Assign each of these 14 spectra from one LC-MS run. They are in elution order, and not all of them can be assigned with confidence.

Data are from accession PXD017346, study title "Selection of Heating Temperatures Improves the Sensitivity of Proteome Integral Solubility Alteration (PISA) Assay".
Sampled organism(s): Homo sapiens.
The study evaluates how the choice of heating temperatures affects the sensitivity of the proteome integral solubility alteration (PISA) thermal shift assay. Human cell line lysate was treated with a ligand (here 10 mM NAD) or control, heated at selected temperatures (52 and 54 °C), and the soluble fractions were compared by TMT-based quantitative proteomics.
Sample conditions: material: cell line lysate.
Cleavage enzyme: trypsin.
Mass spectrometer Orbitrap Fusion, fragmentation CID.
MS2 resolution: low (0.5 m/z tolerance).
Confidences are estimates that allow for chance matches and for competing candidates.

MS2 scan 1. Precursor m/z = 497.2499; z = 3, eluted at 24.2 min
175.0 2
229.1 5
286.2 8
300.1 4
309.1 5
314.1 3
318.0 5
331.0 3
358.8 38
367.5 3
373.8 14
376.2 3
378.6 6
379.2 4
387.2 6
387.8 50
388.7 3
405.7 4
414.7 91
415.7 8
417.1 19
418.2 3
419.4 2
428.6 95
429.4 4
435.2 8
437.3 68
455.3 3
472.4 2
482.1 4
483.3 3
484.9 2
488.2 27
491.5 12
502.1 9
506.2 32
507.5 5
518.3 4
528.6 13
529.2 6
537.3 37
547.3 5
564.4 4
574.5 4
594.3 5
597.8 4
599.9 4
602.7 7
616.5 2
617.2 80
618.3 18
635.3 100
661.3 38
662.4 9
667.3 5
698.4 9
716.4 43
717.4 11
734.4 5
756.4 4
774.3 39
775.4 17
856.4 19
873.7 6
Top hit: unidentified
Measured neutral mass: 1488.728 Da

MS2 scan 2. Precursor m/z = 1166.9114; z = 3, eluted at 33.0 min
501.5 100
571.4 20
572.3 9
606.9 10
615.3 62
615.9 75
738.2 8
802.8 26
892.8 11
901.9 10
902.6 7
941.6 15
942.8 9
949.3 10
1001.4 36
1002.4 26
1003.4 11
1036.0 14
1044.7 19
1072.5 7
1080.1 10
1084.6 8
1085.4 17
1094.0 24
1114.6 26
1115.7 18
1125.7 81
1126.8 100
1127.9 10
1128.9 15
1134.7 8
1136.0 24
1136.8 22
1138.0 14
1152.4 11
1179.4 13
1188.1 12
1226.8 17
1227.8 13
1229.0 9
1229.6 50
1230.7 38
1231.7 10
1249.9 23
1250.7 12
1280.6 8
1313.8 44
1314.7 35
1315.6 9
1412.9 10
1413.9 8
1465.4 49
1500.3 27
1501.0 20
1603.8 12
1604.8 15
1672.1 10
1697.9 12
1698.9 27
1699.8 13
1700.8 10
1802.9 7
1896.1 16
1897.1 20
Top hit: (+229.16)-RDPSSNDIN(+0.98)GGMEPTPSTVSTPSPSADLLGLR (likely, 75%); (+229.16)-RDPSSN(+0.98)DINGGMEPTPSTVSTPSPSADLLGLR (long shot, 5%)
The fragments leave the site open.
Measured neutral mass: 3497.712 Da
Annotation, assuming the first:
501.5 100 b7²⁺
571.4 20 y5
572.3 9 y5+i
606.9 10 ?
615.3 62 b9²⁺
615.9 75 ?
738.2 8 b12²⁺
802.8 26 ?
892.8 11 ?
901.9 10 ?
902.6 7 ?
941.6 15 y9
942.8 9 ?
949.3 10 ?
1001.4 36 b7
1002.4 26 b7+i
1003.4 11 ?
1036.0 14 ?
1044.7 19 ?
1072.5 7 ?
1080.1 10 ?
1084.6 8 b19-H2O²⁺
1085.4 17 ?
1094.0 24 ?
1114.6 26 b8
1115.7 18 b8+i
1125.7 81 y11
1126.8 100 y23-H2O²⁺
1127.9 10 ?
1128.9 15 ?
1134.7 8 ?
1136.0 24 y23²⁺
1136.8 22 ?
1138.0 14 ?
1152.4 11 ?
1179.4 13 ?
1188.1 12 ?
1226.8 17 y12
1227.8 13 y12+i
1229.0 9 ?
1229.6 50 b9
1230.7 38 b9+i
1231.7 10 ?
1249.9 23 y25²⁺
1250.7 12 ?
1280.6 8 ?
1313.8 44 y13
1314.7 35 y13+i
1315.6 9 ?
1412.9 10 y14
1413.9 8 y14+i
1465.4 49 ?
1500.3 27 ?
1501.0 20 ?
1603.8 12 b13
1604.8 15 ?
1672.1 10 ?
1697.9 12 y17
1698.9 27 ?
1699.8 13 ?
1700.8 10 ?
1802.9 7 ?
1896.1 16 y19
1897.1 20 y19+i

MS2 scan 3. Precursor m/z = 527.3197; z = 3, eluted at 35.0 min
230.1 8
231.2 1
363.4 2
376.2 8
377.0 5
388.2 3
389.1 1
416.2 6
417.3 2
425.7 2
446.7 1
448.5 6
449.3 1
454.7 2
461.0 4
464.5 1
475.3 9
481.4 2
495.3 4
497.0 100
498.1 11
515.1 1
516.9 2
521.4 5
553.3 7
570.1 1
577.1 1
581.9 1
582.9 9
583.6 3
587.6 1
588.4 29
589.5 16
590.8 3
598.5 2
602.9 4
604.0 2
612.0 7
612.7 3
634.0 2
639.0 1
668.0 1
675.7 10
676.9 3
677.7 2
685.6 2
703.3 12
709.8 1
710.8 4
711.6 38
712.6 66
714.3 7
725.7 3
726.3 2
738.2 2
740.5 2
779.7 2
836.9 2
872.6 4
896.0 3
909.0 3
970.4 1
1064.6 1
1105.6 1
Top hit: (+229.16)-GELVGGLDIVK(+229.16) and a sodium ion in place of a proton (+21.982 Da), position not fixed by the fragments (very likely, 90%)
Protein's organism: Homo sapiens; Measured neutral mass: 1578.937 Da
Annotation:
230.1 8 ?
231.2 1 ?
363.4 2 ?
376.2 8 y1
377.0 5 ?
388.2 3 a2
389.1 1 ?
416.2 6 b2
417.3 2 b2+i
425.7 2 ?
446.7 1 ?
448.5 6 y6²⁺
449.3 1 ?
454.7 2 ?
461.0 4 ?
464.5 1 ?
475.3 9 y2
481.4 2 ?
495.3 4 ?
497.0 100 b8²⁺
498.1 11 ?
515.1 1 ?
516.9 2 ?
521.4 5 prec-H2O³⁺
553.3 7 b9²⁺
570.1 1 ?
577.1 1 ?
581.9 1 ?
582.9 9 y9²⁺
583.6 3 ?
587.6 1 ?
588.4 29 y3
589.5 16 ?
590.8 3 ?
598.5 2 ?
602.9 4 b10²⁺
604.0 2 ?
612.0 7 ?
612.7 3 ?
634.0 2 ?
639.0 1 ?
668.0 1 ?
675.7 10 ?
676.9 3 ?
677.7 2 ?
685.6 2 ?
703.3 12 ?
709.8 1 ?
710.8 4 ?
711.6 38 ?
712.6 66 ?
714.3 7 ?
725.7 3 ?
726.3 2 ?
738.2 2 ?
740.5 2 ?
779.7 2 ?
836.9 2 ?
872.6 4 ?
896.0 3 ?
909.0 3 ?
970.4 1 ?
1064.6 1 ?
1105.6 1 ?

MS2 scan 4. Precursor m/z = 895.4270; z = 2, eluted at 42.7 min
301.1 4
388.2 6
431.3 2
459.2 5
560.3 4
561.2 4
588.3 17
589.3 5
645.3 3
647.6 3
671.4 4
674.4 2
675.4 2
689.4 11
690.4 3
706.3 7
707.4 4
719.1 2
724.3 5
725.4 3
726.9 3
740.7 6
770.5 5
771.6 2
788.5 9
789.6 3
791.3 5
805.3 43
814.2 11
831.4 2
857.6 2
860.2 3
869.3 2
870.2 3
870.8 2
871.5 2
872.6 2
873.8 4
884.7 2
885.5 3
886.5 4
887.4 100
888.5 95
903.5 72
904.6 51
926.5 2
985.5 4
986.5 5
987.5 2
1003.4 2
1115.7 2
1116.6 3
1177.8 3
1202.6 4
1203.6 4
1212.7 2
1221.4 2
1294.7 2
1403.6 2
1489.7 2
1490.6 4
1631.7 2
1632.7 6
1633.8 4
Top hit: (+229.16)-ASAETVDPASLWEY and a sodium ion in place of a proton (+21.982 Da), position not fixed by the fragments (very likely, 90%)
Protein's organism: Homo sapiens; Measured neutral mass: 1788.839 Da
Annotation:
301.1 4 b1
388.2 6 b2
431.3 2 a3
459.2 5 b3
560.3 4 a4
561.2 4 ?
588.3 17 b4
589.3 5 b4+i
645.3 3 ?
647.6 3 ?
671.4 4 b5-H2O
674.4 2 ?
675.4 2 ?
689.4 11 b5
690.4 3 b5+i
706.3 7 ?
707.4 4 ?
719.1 2 ?
724.3 5 ?
725.4 3 ?
726.9 3 ?
740.7 6 ?
770.5 5 b6-H2O
771.6 2 b6-H2O+i
788.5 9 b6
789.6 3 b6+i
791.3 5 ?
805.3 43 ?
814.2 11 ?
831.4 2 ?
857.6 2 ?
860.2 3 ?
869.3 2 y7-H2O
870.2 3 ?
870.8 2 ?
871.5 2 ?
872.6 2 ?
873.8 4 ?
884.7 2 ?
885.5 3 b7-H2O
886.5 4 ?
887.4 100 y7
888.5 95 ?
903.5 72 b7
904.6 51 b7+i
926.5 2 ?
985.5 4 ?
986.5 5 ?
987.5 2 ?
1003.4 2 ?
1115.7 2 ?
1116.6 3 ?
1177.8 3 ?
1202.6 4 y10
1203.6 4 ?
1212.7 2 ?
1221.4 2 ?
1294.7 2 ?
1403.6 2 ?
1489.7 2 y13
1490.6 4 ?
1631.7 2 ?
1632.7 6 ?
1633.8 4 ?

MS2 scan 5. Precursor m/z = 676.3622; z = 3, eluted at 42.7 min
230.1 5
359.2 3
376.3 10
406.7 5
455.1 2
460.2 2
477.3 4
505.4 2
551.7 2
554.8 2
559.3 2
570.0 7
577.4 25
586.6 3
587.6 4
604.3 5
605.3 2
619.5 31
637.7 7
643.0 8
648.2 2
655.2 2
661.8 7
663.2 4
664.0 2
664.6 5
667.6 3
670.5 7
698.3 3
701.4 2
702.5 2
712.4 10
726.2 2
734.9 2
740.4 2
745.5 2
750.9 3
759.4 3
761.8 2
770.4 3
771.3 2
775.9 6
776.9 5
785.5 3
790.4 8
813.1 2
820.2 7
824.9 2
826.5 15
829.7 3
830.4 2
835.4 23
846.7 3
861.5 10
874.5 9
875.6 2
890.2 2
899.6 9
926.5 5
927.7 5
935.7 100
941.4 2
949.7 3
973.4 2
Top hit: (+229.16)-EVTWEVLEGEVEK(+229.16) and a sodium ion in place of a proton (+21.982 Da), position not fixed by the fragments (very likely, 90%)
Protein's organism: Homo sapiens; Measured neutral mass: 2026.065 Da
Annotation:
230.1 5 ?
359.2 3 ?
376.3 10 y1
406.7 5 ?
455.1 2 ?
460.2 2 ?
477.3 4 ?
505.4 2 y2
551.7 2 ?
554.8 2 ?
559.3 2 b3
570.0 7 ?
577.4 25 y8²⁺
586.6 3 ?
587.6 4 ?
604.3 5 y3
605.3 2 y3+i
619.5 31 b8²⁺
637.7 7 ?
643.0 8 ?
648.2 2 ?
655.2 2 ?
661.8 7 ?
663.2 4 ?
664.0 2 ?
664.6 5 ?
667.6 3 ?
670.5 7 ?
698.3 3 ?
701.4 2 ?
702.5 2 ?
712.4 10 b10²⁺
726.2 2 ?
734.9 2 y10²⁺
740.4 2 ?
745.5 2 b4
750.9 3 ?
759.4 3 ?
761.8 2 ?
770.4 3 ?
771.3 2 ?
775.9 6 ?
776.9 5 ?
785.5 3 y11²⁺
790.4 8 y5
813.1 2 ?
820.2 7 ?
824.9 2 ?
826.5 15 b12²⁺
829.7 3 ?
830.4 2 ?
835.4 23 y12²⁺
846.7 3 ?
861.5 10 ?
874.5 9 b5
875.6 2 b5+i
890.2 2 ?
899.6 9 ?
926.5 5 ?
927.7 5 ?
935.7 100 ?
941.4 2 y6
949.7 3 ?
973.4 2 b6

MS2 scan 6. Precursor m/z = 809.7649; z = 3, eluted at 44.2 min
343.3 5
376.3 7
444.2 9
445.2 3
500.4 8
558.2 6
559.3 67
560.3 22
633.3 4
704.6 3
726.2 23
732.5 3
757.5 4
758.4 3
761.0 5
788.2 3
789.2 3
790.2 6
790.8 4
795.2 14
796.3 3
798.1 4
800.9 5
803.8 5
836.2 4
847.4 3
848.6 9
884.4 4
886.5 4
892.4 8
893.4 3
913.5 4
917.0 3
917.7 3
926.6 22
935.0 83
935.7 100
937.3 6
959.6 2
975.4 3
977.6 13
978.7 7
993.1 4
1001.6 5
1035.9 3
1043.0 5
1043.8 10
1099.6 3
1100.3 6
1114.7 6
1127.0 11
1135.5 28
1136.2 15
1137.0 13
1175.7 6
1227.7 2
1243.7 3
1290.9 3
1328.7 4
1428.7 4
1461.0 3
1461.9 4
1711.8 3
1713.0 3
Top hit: (+229.16)-LTDPTGWVTIDENTGSIK(+229.16), carrying a sodium ion in place of a proton (+21.982 Da) at an undetermined site (very likely, 90%)
Protein's organism: Homo sapiens; Measured neutral mass: 2426.273 Da
Annotation:
343.3 5 b1
376.3 7 y1
444.2 9 b2
445.2 3 b2+i
500.4 8 ?
558.2 6 ?
559.3 67 b3
560.3 22 b3+i
633.3 4 y4
704.6 3 ?
726.2 23 b11²⁺
732.5 3 ?
757.5 4 b5
758.4 3 ?
761.0 5 ?
788.2 3 ?
789.2 3 ?
790.2 6 ?
790.8 4 ?
795.2 14 ?
796.3 3 ?
798.1 4 ?
800.9 5 ?
803.8 5 ?
836.2 4 y13²⁺
847.4 3 b13²⁺
848.6 9 y6
884.4 4 ?
886.5 4 y14²⁺
892.4 8 ?
893.4 3 ?
913.5 4 ?
917.0 3 ?
917.7 3 ?
926.6 22 ?
935.0 83 y15²⁺
935.7 100 ?
937.3 6 ?
959.6 2 y7-H2O
975.4 3 ?
977.6 13 y7
978.7 7 y7+i
993.1 4 ?
1001.6 5 ?
1035.9 3 ?
1043.0 5 y17²⁺
1043.8 10 ?
1099.6 3 b8
1100.3 6 ?
1114.7 6 y8
1127.0 11 ?
1135.5 28 ?
1136.2 15 ?
1137.0 13 ?
1175.7 6 ?
1227.7 2 y9
1243.7 3 ?
1290.9 3 ?
1328.7 4 y10
1428.7 4 ?
1461.0 3 ?
1461.9 4 ?
1711.8 3 ?
1713.0 3 ?

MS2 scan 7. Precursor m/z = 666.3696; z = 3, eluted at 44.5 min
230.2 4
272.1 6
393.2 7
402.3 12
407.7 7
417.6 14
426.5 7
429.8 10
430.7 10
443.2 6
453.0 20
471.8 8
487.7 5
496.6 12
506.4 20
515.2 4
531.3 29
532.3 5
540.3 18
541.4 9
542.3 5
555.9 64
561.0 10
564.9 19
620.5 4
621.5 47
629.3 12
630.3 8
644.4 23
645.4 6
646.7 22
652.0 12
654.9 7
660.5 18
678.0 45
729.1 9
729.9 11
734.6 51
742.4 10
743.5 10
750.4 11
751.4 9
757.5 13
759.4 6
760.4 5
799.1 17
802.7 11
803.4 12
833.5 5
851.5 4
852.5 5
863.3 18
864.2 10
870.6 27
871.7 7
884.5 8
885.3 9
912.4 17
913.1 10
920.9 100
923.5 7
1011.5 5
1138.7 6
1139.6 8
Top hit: (+229.16)-YFPLTASEVLSMRPR at M+1 (near certain, 99%)
Mods: a TMT 6/10/11-plex tag on the N-terminus; Protein's organism: Homo sapiens; Measured neutral mass: 1996.087 Da (M+1 peak)
Annotation:
230.2 4 ?
272.1 6 y2
393.2 7 b1
402.3 12 ?
407.7 7 ?
417.6 14 ?
426.5 7 ?
429.8 10 y7²⁺
430.7 10 ?
443.2 6 ?
453.0 20 ?
471.8 8 ?
487.7 5 ?
496.6 12 b7-H2O²⁺
506.4 20 ?
515.2 4 ?
531.3 29 ?
532.3 5 ?
540.3 18 b2
541.4 9 ?
542.3 5 ?
555.9 64 ?
561.0 10 b8-H2O²⁺
564.9 19 ?
620.5 4 ?
621.5 47 ?
629.3 12 y5-NH3
630.3 8 ?
644.4 23 ?
645.4 6 ?
646.7 22 ?
652.0 12 ?
654.9 7 ?
660.5 18 ?
678.0 45 ?
729.1 9 y13²⁺
729.9 11 ?
734.6 51 ?
742.4 10 y6-NH3
743.5 10 ?
750.4 11 b4
751.4 9 ?
757.5 13 ?
759.4 6 y6
760.4 5 ?
799.1 17 ?
802.7 11 y14²⁺
803.4 12 ?
833.5 5 b5-H2O
851.5 4 b5
852.5 5 ?
863.3 18 b13²⁺
864.2 10 ?
870.6 27 ?
871.7 7 ?
884.5 8 ?
885.3 9 ?
912.4 17 ?
913.1 10 ?
920.9 100 ?
923.5 7 ?
1011.5 5 ?
1138.7 6 b8
1139.6 8 ?

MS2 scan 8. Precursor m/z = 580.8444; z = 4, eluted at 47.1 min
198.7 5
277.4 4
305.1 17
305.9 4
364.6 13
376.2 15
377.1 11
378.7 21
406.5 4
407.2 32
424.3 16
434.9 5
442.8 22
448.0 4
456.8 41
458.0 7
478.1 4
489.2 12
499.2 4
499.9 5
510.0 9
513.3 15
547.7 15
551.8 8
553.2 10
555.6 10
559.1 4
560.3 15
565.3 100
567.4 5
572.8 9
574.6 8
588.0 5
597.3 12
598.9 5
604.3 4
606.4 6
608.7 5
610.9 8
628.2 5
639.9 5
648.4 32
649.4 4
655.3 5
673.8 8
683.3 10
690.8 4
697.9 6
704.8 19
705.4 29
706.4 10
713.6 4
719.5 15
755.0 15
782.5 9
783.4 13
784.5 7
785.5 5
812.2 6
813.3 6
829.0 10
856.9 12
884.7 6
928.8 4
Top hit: (+229.16)-GHQGFGVLSVILAN(+0.98)HAIK(+229.16) (very likely, 95%)
Mods: a TMT 6/10/11-plex tag on the N-terminus, deamidation on N14 and a TMT 6/10/11-plex tag on K18; Protein's organism: Homo sapiens; Measured neutral mass: 2319.348 Da
Annotation:
198.7 5 ?
277.4 4 ?
305.1 17 b4²⁺
305.9 4 ?
364.6 13 ?
376.2 15 y1
377.1 11 ?
378.7 21 b5²⁺
406.5 4 ?
407.2 32 b6²⁺
424.3 16 b2
434.9 5 ?
442.8 22 ?
448.0 4 ?
456.8 41 b7²⁺
458.0 7 ?
478.1 4 ?
489.2 12 y2
499.2 4 ?
499.9 5 ?
510.0 9 ?
513.3 15 b8²⁺
547.7 15 b9-H2O²⁺
551.8 8 ?
553.2 10 ?
555.6 10 y8²⁺
559.1 4 ?
560.3 15 y3
565.3 100 ?
567.4 5 ?
572.8 9 ?
574.6 8 ?
588.0 5 ?
597.3 12 b10-H2O²⁺
598.9 5 ?
604.3 4 ?
606.4 6 b10²⁺
608.7 5 ?
610.9 8 ?
628.2 5 ?
639.9 5 ?
648.4 32 y10²⁺
649.4 4 ?
655.3 5 ?
673.8 8 ?
683.3 10 ?
690.8 4 ?
697.9 6 ?
704.8 19 ?
705.4 29 y11²⁺
706.4 10 ?
713.6 4 ?
719.5 15 b12²⁺
755.0 15 ?
782.5 9 ?
783.4 13 y13²⁺
784.5 7 ?
785.5 5 ?
812.2 6 ?
813.3 6 b6
829.0 10 ?
856.9 12 y14²⁺
884.7 6 ?
928.8 4 ?

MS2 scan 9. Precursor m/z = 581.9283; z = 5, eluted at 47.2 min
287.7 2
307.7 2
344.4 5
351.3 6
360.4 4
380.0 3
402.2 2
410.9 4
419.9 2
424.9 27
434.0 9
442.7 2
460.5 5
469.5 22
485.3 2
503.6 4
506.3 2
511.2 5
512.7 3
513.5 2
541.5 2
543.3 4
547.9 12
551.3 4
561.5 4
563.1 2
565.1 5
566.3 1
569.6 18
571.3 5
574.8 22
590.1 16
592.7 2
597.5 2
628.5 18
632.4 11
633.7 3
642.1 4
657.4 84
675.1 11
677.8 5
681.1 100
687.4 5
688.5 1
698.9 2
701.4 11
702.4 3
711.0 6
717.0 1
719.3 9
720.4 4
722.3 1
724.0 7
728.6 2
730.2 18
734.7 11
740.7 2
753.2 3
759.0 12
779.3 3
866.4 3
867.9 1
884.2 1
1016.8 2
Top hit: unidentified
Measured neutral mass: 2904.605 Da

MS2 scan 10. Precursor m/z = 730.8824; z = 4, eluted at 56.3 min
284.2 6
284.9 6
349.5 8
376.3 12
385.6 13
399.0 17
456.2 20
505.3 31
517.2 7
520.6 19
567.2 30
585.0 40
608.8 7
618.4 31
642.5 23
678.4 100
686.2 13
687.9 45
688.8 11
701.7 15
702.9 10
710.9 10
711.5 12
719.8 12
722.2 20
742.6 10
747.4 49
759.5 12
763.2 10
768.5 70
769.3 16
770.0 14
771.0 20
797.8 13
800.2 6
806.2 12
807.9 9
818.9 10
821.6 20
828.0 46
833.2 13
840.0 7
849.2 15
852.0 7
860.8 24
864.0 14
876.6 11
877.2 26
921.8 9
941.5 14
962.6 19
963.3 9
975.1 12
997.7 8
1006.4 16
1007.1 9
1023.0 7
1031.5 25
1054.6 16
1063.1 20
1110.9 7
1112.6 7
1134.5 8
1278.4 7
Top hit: no reliable match
Measured neutral mass: 2919.500 Da

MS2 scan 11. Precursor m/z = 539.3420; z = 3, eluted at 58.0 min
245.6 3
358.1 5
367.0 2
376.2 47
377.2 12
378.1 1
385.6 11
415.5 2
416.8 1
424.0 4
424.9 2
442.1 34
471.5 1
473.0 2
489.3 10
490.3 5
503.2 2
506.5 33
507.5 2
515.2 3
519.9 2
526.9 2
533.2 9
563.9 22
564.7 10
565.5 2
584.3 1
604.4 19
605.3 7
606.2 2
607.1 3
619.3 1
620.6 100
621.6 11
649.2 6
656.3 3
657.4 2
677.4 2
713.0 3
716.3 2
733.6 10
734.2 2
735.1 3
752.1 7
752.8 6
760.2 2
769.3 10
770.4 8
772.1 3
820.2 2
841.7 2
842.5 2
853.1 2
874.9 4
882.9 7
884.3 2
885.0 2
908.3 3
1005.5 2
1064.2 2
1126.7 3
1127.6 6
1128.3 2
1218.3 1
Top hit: (+229.16)-EALLLLEDIK(+229.16) at M+1 (near certain, 99%)
Mods: a TMT 6/10/11-plex tag on the N-terminus and a TMT 6/10/11-plex tag on K10; Protein's organism: Homo sapiens; Measured neutral mass: 1615.004 Da (M+1 peak)
Annotation:
245.6 3 ?
358.1 5 ?
367.0 2 ?
376.2 47 y1
377.2 12 y1+i
378.1 1 ?
385.6 11 b5²⁺
415.5 2 ?
416.8 1 ?
424.0 4 y5²⁺
424.9 2 ?
442.1 34 b6²⁺
471.5 1 ?
473.0 2 ?
489.3 10 y2
490.3 5 ?
503.2 2 ?
506.5 33 b7²⁺
507.5 2 ?
515.2 3 a3
519.9 2 ?
526.9 2 ?
533.2 9 prec-H2O³⁺
563.9 22 b8²⁺
564.7 10 ?
565.5 2 ?
584.3 1 ?
604.4 19 y3
605.3 7 y3+i
606.2 2 ?
607.1 3 ?
619.3 1 ?
620.6 100 b9²⁺
621.6 11 ?
649.2 6 ?
656.3 3 b4
657.4 2 ?
677.4 2 ?
713.0 3 ?
716.3 2 ?
733.6 10 y4
734.2 2 ?
735.1 3 ?
752.1 7 ?
752.8 6 ?
760.2 2 ?
769.3 10 b5
770.4 8 ?
772.1 3 ?
820.2 2 ?
841.7 2 ?
842.5 2 ?
853.1 2 ?
874.9 4 ?
882.9 7 ?
884.3 2 ?
885.0 2 ?
908.3 3 ?
1005.5 2 ?
1064.2 2 ?
1126.7 3 b8
1127.6 6 ?
1128.3 2 ?
1218.3 1 ?

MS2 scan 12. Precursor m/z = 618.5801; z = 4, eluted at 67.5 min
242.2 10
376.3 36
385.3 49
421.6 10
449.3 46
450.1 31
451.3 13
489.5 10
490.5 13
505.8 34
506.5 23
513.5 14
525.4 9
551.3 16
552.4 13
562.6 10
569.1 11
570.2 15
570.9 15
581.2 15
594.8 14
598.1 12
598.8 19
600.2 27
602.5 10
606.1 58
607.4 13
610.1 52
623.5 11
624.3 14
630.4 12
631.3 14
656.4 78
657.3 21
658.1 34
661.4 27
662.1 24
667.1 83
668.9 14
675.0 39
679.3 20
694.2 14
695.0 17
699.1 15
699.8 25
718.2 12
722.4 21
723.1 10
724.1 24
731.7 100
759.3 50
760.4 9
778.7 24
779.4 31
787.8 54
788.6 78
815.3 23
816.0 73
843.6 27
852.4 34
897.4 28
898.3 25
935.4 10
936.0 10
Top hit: (+229.16)-ALLELQLEPEELYQTFQR, carrying a sodium ion in place of a proton (+21.982 Da) at an undetermined site (very likely, 90%)
Protein's organism: Homo sapiens; Measured neutral mass: 2470.291 Da
Annotation:
242.2 10 ?
376.3 36 ?
385.3 49 ?
421.6 10 ?
449.3 46 ?
450.1 31 ?
451.3 13 ?
489.5 10 ?
490.5 13 ?
505.8 34 ?
506.5 23 ?
513.5 14 ?
525.4 9 ?
551.3 16 y4
552.4 13 ?
562.6 10 ?
569.1 11 ?
570.2 15 ?
570.9 15 ?
581.2 15 ?
594.8 14 ?
598.1 12 ?
598.8 19 ?
600.2 27 ?
602.5 10 ?
606.1 58 ?
607.4 13 ?
610.1 52 ?
623.5 11 ?
624.3 14 ?
630.4 12 ?
631.3 14 ?
656.4 78 b4
657.3 21 b4+i
658.1 34 ?
661.4 27 ?
662.1 24 ?
667.1 83 y10²⁺
668.9 14 ?
675.0 39 ?
679.3 20 y5
694.2 14 b10²⁺
695.0 17 ?
699.1 15 ?
699.8 25 ?
718.2 12 ?
722.4 21 ?
723.1 10 ?
724.1 24 ?
731.7 100 y11²⁺
759.3 50 b11²⁺
760.4 9 ?
778.7 24 ?
779.4 31 ?
787.8 54 y12²⁺
788.6 78 ?
815.3 23 b12²⁺
816.0 73 ?
843.6 27 ?
852.4 34 y13²⁺
897.4 28 b6
898.3 25 ?
935.4 10 ?
936.0 10 ?

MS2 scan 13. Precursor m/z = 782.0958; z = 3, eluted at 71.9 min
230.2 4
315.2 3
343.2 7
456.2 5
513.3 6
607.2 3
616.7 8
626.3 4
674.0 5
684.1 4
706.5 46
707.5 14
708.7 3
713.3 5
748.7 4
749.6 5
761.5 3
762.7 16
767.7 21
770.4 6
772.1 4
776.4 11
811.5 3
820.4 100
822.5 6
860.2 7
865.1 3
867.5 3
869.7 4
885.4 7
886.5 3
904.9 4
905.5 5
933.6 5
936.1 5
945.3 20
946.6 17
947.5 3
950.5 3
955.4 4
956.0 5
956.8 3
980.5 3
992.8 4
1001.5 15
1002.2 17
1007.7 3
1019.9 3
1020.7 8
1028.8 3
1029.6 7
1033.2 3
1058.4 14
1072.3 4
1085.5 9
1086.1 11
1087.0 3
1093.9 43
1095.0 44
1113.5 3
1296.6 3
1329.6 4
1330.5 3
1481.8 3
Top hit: no reliable match
Measured neutral mass: 2343.266 Da

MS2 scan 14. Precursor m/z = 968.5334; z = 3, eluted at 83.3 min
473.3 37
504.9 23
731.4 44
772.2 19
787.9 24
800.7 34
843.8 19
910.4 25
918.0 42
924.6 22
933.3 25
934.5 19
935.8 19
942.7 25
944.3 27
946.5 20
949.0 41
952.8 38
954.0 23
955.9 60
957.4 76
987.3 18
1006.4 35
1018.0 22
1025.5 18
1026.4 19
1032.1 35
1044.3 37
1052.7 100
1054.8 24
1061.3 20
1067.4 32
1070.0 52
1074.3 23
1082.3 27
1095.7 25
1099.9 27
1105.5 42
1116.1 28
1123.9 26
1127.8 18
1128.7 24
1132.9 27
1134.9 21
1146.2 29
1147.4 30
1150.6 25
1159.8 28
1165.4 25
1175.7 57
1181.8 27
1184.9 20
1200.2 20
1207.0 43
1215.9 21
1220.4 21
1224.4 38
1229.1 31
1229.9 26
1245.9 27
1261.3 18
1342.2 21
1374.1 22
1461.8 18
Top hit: (+229.16)-NLEALALDLMEPEQAVDLTLPK(+229.16) + a sodium ion in place of a proton (+21.982 Da) (site open) (toss-up, 40%)
Measured neutral mass: 2902.578 Da
Annotation:
473.3 37 y2
504.9 23 ?
731.4 44 y11²⁺
772.2 19 ?
787.9 24 ?
800.7 34 y5
843.8 19 ?
910.4 25 b14²⁺
918.0 42 y14²⁺
924.6 22 ?
933.3 25 ?
934.5 19 ?
935.8 19 ?
942.7 25 ?
944.3 27 ?
946.5 20 ?
949.0 41 ?
952.8 38 ?
954.0 23 ?
955.9 60 ?
957.4 76 ?
987.3 18 ?
1006.4 35 ?
1018.0 22 ?
1025.5 18 ?
1026.4 19 ?
1032.1 35 y16²⁺
1044.3 37 ?
1052.7 100 b17²⁺
1054.8 24 ?
1061.3 20 ?
1067.4 32 y17²⁺
1070.0 52 b8
1074.3 23 ?
1082.3 27 ?
1095.7 25 ?
1099.9 27 ?
1105.5 42 ?
1116.1 28 ?
1123.9 26 ?
1127.8 18 ?
1128.7 24 ?
1132.9 27 ?
1134.9 21 ?
1146.2 29 ?
1147.4 30 ?
1150.6 25 ?
1159.8 28 y19²⁺ or b19²⁺
1165.4 25 ?
1175.7 57 ?
1181.8 27 ?
1184.9 20 ?
1200.2 20 ?
1207.0 43 ?
1215.9 21 ?
1220.4 21 ?
1224.4 38 y20²⁺
1229.1 31 ?
1229.9 26 ?
1245.9 27 ?
1261.3 18 ?
1342.2 21 ?
1374.1 22 ?
1461.8 18 y11